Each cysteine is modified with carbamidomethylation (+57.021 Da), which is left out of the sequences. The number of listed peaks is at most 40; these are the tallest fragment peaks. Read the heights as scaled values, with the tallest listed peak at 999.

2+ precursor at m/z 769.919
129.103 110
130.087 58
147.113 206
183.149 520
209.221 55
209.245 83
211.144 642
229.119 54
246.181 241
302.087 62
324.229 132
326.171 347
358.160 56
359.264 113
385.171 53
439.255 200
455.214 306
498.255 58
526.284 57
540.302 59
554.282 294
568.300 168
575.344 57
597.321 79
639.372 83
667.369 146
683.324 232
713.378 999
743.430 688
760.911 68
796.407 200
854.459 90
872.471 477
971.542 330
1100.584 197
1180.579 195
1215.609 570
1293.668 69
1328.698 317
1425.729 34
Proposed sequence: IPLDEVEPASEIVK
Confidence: 99%
Formula: C69H115N15O24
Theoretical neutral mass: 1537.8239 Da
Intensity explained: 97%
Bonds covered: 11 of 13
Precursor neutral mass: 1537.823 Da
Stretches of unproven order: P8-A9, S10-E11
Fragment ions: 713.378 y13(2+) | 743.430 y7 | 211.144 b2 | 1215.609 y11 | 183.149 a2 | 872.471 y8 | 326.171 int. PLD | 971.542 y9 | 1328.698 y12 | 455.214 int. PLDE | 554.282 int. PLDEV | 246.181 y2 | 683.324 int. PLDEVE | 147.113 y1 | 439.255 b4 | 796.407 b7 | 1100.584 y10 | 1180.579 b11 | 568.300 b5 | 667.369 b6 | 324.229 b3 | 359.264 y3 | 129.103 y1-H2O | 854.459 y8-H2O | 639.372 a6 | 597.321 int. PASEIV | 1293.668 b12 | 760.911 precursor-H2O(2+) | 540.302 a5 | 130.087 y1-NH3 | 498.255 int. PASEI | 575.344 y5 | 358.160 int. LDE | 229.119 int. LD | 385.171 int. EPAS

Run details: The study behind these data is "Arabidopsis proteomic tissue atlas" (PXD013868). Species: Arabidopsis thaliana. Sample conditions: strain: Columbia-0; genotype: wild type. The peptides result from digestion with trypsin. Instrument used: Q Exactive HF. Fragmentation used: HCD.